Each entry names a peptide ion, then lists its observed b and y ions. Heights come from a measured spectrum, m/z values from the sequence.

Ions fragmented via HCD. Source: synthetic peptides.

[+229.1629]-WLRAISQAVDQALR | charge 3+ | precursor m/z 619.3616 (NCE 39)
685.393 [1000] = b10²⁺
487.299 [740] = y4
175.119 [520] = y1
749.422 [410] = b11²⁺
578.345 [310] = b8²⁺
784.941 [270] = b12²⁺
627.880 [220] = b9²⁺
602.326 [210] = y5
772.431 [200] = y7
701.394 [180] = y6
542.827 [170] = b7²⁺
343.221 [140] = b3²⁺
987.522 [120] = y9
841.483 [110] = b13²⁺
529.334 [90] = b2
416.250 [80] = b1
720.918 [60] = y13²⁺
359.240 [50] = y3
478.798 [50] = b6²⁺
900.490 [50] = y8
378.740 [40] = b4²⁺
435.282 [40] = b5²⁺
288.203 [30] = y2
1100.606 [30] = y10
1171.643 [30] = y11
664.376 [20] = y12²⁺
869.556 [20] = b5
1155.684 [20] = b8
756.472 [10] = b4
1084.646 [10] = b7

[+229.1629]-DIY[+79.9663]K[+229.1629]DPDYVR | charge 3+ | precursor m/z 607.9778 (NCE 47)
175.119 [1000] = y1
649.330 [880] = y5
437.251 [860] = y3
345.197 [730] = b1
458.281 [260] = b2
587.302 [230] = b5²⁺
274.187 [100] = y2
693.341 [80] = b7²⁺
701.311 [60] = b3
529.788 [40] = b4²⁺
552.278 [40] = y4

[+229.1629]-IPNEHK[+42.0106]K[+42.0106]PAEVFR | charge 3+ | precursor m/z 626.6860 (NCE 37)
718.388 [1000] = y6
683.393 [360] = b4
343.254 [350] = b1
888.494 [340] = y7
580.835 [240] = b7²⁺
1058.599 [230] = y8
175.119 [210] = y1
495.782 [200] = b6²⁺
820.451 [160] = b5
410.729 [140] = b5²⁺
421.256 [130] = y3
621.336 [120] = y5
554.350 [110] = b3
852.470 [100] = b12²⁺
598.333 [80] = y9²⁺
768.402 [80] = y12²⁺
322.187 [50] = y2
729.401 [50] = b10²⁺
550.298 [40] = y4
664.880 [40] = b9²⁺
990.557 [40] = b6
359.698 [30] = y6²⁺
1195.658 [30] = y9

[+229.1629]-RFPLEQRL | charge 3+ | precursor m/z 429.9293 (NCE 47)
193.639 [1000] = b1²⁺
545.304 [670] = y4
416.262 [380] = y3
315.700 [220] = b3²⁺
436.763 [220] = b5²⁺
386.271 [210] = b1
372.242 [180] = b4²⁺
658.388 [180] = y5
267.173 [120] = b2²⁺
755.441 [110] = y6
132.102 [80] = y1
288.203 [80] = y2
500.793 [70] = b6²⁺
378.224 [40] = y6²⁺
533.340 [30] = b2
743.477 [30] = b4
872.519 [30] = b5

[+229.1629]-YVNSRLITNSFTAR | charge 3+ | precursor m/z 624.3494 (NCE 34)
175.119 [1000] = y1
689.388 [467] = b10²⁺
796.395 [467] = y7
393.234 [413] = b1
425.243 [387] = b5²⁺
849.478 [347] = b5
762.922 [333] = b11²⁺
606.345 [293] = b3
813.446 [293] = b12²⁺
492.302 [267] = b2
695.347 [267] = y6
848.965 [267] = b13²⁺
909.479 [253] = y8
645.872 [213] = b9²⁺
581.304 [200] = y5
1022.563 [187] = y9
494.272 [133] = y4
246.156 [120] = y2
538.327 [120] = b7²⁺
739.907 [120] = y13²⁺
347.204 [93] = y3
693.377 [93] = b4
588.851 [67] = b8²⁺

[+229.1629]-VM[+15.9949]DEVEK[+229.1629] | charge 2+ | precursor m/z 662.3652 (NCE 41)
376.276 [1000] = y1
329.239 [943] = b1
733.429 [886] = y4
505.318 [636] = y2
604.387 [432] = y3
848.456 [409] = y5
591.301 [182] = b3
720.344 [170] = b4
948.455 [68] = b6
819.412 [45] = b5

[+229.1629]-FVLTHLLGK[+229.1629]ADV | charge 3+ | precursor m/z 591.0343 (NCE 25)
470.795 [1000] = b6²⁺
414.252 [820] = b5²⁺
831.514 [550] = y6
718.430 [510] = y5
527.337 [470] = b7²⁺
690.439 [200] = b4
944.598 [160] = y7
472.803 [150] = y7²⁺
827.498 [120] = b5
541.332 [90] = y8²⁺
555.847 [90] = b8²⁺
416.260 [50] = y6²⁺
589.391 [50] = b3
661.408 [50] = y4